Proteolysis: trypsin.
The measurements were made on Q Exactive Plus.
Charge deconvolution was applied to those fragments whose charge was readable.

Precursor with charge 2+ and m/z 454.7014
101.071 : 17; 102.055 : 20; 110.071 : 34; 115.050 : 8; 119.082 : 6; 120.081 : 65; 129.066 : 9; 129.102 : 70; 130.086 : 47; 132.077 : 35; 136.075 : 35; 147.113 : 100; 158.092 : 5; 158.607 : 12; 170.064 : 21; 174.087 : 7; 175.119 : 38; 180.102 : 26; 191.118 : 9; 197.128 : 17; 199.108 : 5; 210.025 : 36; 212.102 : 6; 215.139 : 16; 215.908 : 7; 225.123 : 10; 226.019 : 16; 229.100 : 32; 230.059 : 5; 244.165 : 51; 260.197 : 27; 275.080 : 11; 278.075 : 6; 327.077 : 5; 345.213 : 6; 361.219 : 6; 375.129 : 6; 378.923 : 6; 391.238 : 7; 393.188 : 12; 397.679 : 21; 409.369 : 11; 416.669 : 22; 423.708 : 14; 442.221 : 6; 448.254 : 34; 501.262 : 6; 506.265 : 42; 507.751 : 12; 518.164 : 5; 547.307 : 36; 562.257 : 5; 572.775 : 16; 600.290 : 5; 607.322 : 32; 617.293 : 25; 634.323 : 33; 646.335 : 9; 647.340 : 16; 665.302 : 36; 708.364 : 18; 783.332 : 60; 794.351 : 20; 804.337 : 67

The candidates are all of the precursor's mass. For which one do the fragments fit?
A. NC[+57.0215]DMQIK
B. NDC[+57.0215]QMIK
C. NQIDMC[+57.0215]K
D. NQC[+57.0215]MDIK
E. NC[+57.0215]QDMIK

E, i.e. NC[+57.0215]QDMIK. Series b and y, matched ions: 6 for A, 6 for B, 3 for C, 5 for D and 9 for E.

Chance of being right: 0.99
Fragment ions: 147.11 [y1+ +K]; 260.20 [y2+ +I]; 391.24 [y3+ +M]; 506.27 [y4+ +D]; 634.32 [y5+ +Q]; 794.35 [y6+ +C[+57.0215]]; 397.68 [y6++]; 275.08 [b2+ +NC[+57.0215]]; 518.16 [b4+ +QD]; 129.10 [y1-H2O+]; 130.09 [y1-NH3+]; 617.29 [y5-NH3+]; 101.07 [imm. Q]